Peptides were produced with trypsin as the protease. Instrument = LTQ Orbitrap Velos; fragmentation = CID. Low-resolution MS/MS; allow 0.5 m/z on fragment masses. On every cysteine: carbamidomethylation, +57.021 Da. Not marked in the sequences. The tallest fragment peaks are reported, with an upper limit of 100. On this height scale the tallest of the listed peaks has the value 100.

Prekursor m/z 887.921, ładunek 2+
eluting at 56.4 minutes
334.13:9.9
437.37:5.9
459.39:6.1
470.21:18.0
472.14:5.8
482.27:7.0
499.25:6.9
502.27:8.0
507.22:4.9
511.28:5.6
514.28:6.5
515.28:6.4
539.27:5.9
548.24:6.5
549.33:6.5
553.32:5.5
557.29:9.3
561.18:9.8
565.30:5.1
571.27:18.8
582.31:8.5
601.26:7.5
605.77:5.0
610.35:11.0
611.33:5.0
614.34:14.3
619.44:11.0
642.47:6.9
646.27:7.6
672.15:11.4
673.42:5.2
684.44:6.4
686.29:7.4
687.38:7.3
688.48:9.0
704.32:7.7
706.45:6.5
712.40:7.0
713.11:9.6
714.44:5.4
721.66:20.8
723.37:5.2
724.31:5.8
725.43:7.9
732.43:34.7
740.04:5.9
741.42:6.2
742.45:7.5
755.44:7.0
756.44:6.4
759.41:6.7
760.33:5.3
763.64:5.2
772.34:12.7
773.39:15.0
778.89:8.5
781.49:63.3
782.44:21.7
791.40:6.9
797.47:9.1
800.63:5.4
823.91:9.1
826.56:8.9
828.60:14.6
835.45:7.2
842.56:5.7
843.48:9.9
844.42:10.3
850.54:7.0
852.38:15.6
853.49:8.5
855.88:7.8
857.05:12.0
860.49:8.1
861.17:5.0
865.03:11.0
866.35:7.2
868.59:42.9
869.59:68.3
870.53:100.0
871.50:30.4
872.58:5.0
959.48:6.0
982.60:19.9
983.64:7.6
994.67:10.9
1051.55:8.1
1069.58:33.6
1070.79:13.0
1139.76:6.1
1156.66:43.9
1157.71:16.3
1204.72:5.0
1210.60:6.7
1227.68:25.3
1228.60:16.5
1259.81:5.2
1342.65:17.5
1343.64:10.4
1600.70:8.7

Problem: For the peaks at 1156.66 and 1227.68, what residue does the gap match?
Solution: The gap is 71.02, which matches alanine (A), residue mass 71.04.

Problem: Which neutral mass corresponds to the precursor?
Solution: Taking the proton mass 1.00728 off the m/z and then multiplying by 2 gives 1773.827 Da.

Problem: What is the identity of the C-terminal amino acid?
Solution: R = arginine.

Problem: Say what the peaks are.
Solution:
ion	m/z
y4	470.21
y5	571.27
y6	684.44
y7	781.49
y8	868.59
y9	982.60
y10	1069.58
y11	1156.66
y12	1227.68
y12²⁺	614.34
y13	1342.65
y13²⁺	672.15
y14²⁺	721.66
y15²⁺	778.89
y16²⁺	852.38
b3	334.13
b5	548.24
b6	619.44
b7	706.45
b12	1204.72
b16	1600.70
y5-H2O	553.32
y8-H2O	850.54
y10-H2O	1051.55
y12-NH3	1210.60
y16-H2O²⁺	843.48
b6-H2O	601.26
b7-H2O	688.48
y7 M+1	782.44
y9 M+1	983.64
y11 M+1	1157.71
y12 M+1	1228.60
y13 M+1	1343.64

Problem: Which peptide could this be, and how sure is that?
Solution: AFDVDASSNSPLTGTHR (prob. 99%)

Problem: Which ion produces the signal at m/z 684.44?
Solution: m/z 684.44 = y6; the last 6 residues (LTGTHR), charge 1+.

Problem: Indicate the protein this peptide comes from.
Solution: Outer membrane protein beta-barrel domain-containing protein (MXAN_4092, Q1D503), residues 225 to 241.

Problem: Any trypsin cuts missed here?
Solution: Missed cleavages: none.

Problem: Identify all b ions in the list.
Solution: b3, b5, b6, b7, b12 and b16.